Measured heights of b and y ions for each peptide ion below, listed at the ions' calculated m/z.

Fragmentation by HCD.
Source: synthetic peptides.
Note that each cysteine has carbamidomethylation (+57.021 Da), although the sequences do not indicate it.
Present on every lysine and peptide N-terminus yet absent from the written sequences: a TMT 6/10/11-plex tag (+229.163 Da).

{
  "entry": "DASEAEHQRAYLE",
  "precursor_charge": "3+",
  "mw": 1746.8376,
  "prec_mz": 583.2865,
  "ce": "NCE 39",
  "peak_mz": [148.060, 261.145, 345.197, 416.234, 458.735, 503.266, 549.257, 627.307, 632.309, 651.346, 662.826, 703.346, 744.357, 779.405, 832.389, 916.464, 969.448, 1045.506, 1116.543],
  "int": [0.36, 0.11, 0.27, 0.25, 0.11, 0.46, 0.09, 0.50, 1.00, 0.13, 0.31, 0.46, 0.31, 0.32, 0.48, 0.17, 0.05, 0.08, 0.05],
  "label": ["y1+", "y2+", "b1+", "b2+", "y7++", "b3+", "b8++", "b9++", "b4+", "y5+", "b10++", "b5+", "b11++", "y6+", "b6+", "y7+", "b7+", "y8+", "y9+"]
}

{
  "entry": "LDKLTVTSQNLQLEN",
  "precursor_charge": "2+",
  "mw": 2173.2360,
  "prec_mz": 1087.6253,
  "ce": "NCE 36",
  "peak_mz": [262.103, 343.254, 375.187, 458.281, 503.246, 615.397, 658.913, 722.942, 779.964, 815.539, 836.506, 900.535, 928.623, 957.077, 1021.599, 1029.671, 1128.739, 1229.787, 1316.819, 1444.878, 1558.921],
  "int": [0.01, 0.04, 0.01, 0.18, 0.01, 0.16, 0.11, 0.34, 1.00, 0.06, 0.40, 0.21, 0.07, 0.02, 0.01, 0.06, 0.07, 0.03, 0.02, 0.02, 0.02],
  "label": ["y2+", "b1+", "y3+", "b2+", "y4+", "b7++", "b8++", "b9++", "b10++", "b3+", "b11++", "b12++", "b4+", "b13++", "b14++", "b5+", "b6+", "b7+", "b8+", "b9+", "b10+"]
}

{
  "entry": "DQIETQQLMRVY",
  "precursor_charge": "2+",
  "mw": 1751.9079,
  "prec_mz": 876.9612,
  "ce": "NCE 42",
  "peak_mz": [182.081, 281.150, 345.197, 437.251, 473.256, 568.291, 586.340, 681.375, 715.382, 736.890, 809.434, 816.430, 937.492, 944.489, 1038.540, 1072.547, 1167.583, 1185.631, 1280.667, 1316.672, 1408.725],
  "int": [0.06, 0.04, 0.91, 0.10, 0.95, 0.14, 0.66, 0.13, 1.00, 0.13, 0.09, 0.43, 0.11, 0.43, 0.30, 0.32, 0.19, 0.09, 0.14, 0.05, 0.27],
  "label": ["y1+", "y2+", "b1+", "y3+", "b2+", "y4+", "b3+", "y5+", "b4+", "b10++", "y6+", "b5+", "y7+", "b6+", "y8+", "b7+", "y9+", "b8+", "y10+", "b9+", "y11+"]
}

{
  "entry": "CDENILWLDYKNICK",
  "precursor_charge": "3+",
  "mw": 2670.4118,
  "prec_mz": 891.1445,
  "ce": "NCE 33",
  "peak_mz": [376.276, 390.201, 505.228, 536.306, 560.849, 634.270, 642.381, 649.390, 699.894, 748.313, 756.436, 763.433, 849.476, 861.397, 906.018, 955.000, 962.560, 974.481, 1012.022, 1019.582, 1068.564, 1084.103, 1120.691, 1141.616, 1148.579, 1160.561, 1273.645, 1283.755, 1388.672, 1398.781],
  "int": [0.19, 0.08, 0.21, 0.16, 0.07, 0.08, 1.00, 0.07, 0.12, 0.15, 0.10, 0.14, 0.15, 0.20, 0.12, 0.08, 0.05, 0.23, 0.10, 0.04, 0.05, 0.08, 0.03, 0.04, 0.03, 0.06, 0.03, 0.03, 0.14, 0.04],
  "label": ["y1+", "b1+", "b2+", "y2+", "y5++", "b3+", "y6++", "y3+", "y7++", "b4+", "y8++", "y4+", "y9++", "b5+", "y10++", "b11++", "y11++", "b6+", "b12++", "y12++", "b13++", "y13++", "y5+", "y14++", "b14++", "b7+", "b8+", "y6+", "b9+", "y7+"]
}

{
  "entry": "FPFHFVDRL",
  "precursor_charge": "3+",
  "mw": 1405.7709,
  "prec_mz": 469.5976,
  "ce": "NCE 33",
  "peak_mz": [288.203, 377.239, 379.713, 393.716, 403.230, 453.247, 474.291, 502.298, 502.781, 515.777, 560.295, 621.360, 649.367, 758.419, 786.426, 933.494],
  "int": [0.15, 0.60, 0.31, 0.25, 0.09, 0.05, 0.11, 0.39, 0.01, 0.05, 0.03, 1.00, 0.73, 0.03, 0.10, 0.01],
  "label": ["y2+", "b1+", "b4++", "y6++", "y3+", "b5++", "b2+", "y4+", "b6++", "y8++", "b7++", "b3+", "y5+", "b4+", "y6+", "y7+"]
}

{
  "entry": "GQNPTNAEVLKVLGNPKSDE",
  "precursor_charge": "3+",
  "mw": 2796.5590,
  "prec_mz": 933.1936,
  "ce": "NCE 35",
  "peak_mz": [287.192, 415.250, 529.293, 707.377, 727.394, 772.956, 804.430, 805.967, 829.498, 841.437, 855.501, 879.032, 912.043, 918.473, 940.554, 943.554, 975.494, 979.072, 997.575, 1036.094, 1041.516, 1088.578, 1135.144, 1140.585, 1187.647, 1192.165, 1253.669],
  "int": [0.25, 0.50, 1.00, 0.06, 0.09, 0.12, 0.75, 0.81, 0.12, 0.16, 0.47, 0.16, 0.31, 0.19, 0.12, 0.03, 0.47, 0.06, 0.25, 0.03, 0.22, 0.31, 0.16, 0.16, 0.19, 0.03, 0.09],
  "label": ["b1+", "b2+", "b3+", "y4+", "b5+", "y10++", "y5+", "b11++", "y11++", "b6+", "b12++", "y12++", "b13++", "y6+", "b14++", "y13++", "y7+", "y14++", "b15++", "y15++", "b8+", "y8+", "y17++", "b9+", "y9+", "y18++", "b10+"]
}

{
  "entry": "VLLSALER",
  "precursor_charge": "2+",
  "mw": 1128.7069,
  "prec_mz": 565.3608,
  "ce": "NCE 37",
  "peak_mz": [175.119, 304.162, 329.239, 417.246, 442.323, 488.283, 555.407, 575.315],
  "int": [1.00, 0.07, 0.49, 0.04, 0.41, 0.07, 0.30, 0.13],
  "label": ["y1+", "y2+", "b1+", "y3+", "b2+", "y4+", "b3+", "y5+"]
}

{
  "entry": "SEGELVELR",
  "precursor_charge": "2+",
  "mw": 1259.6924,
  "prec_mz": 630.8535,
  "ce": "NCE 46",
  "peak_mz": [175.119, 288.203, 317.202, 417.246, 446.245, 503.266, 516.314, 629.398, 632.309, 745.393, 815.462, 844.461],
  "int": [0.40, 0.33, 0.23, 0.03, 0.43, 1.00, 0.03, 0.07, 0.71, 0.33, 0.08, 0.12],
  "label": ["y1+", "y2+", "b1+", "y3+", "b2+", "b3+", "y4+", "y5+", "b4+", "b5+", "y7+", "b6+"]
}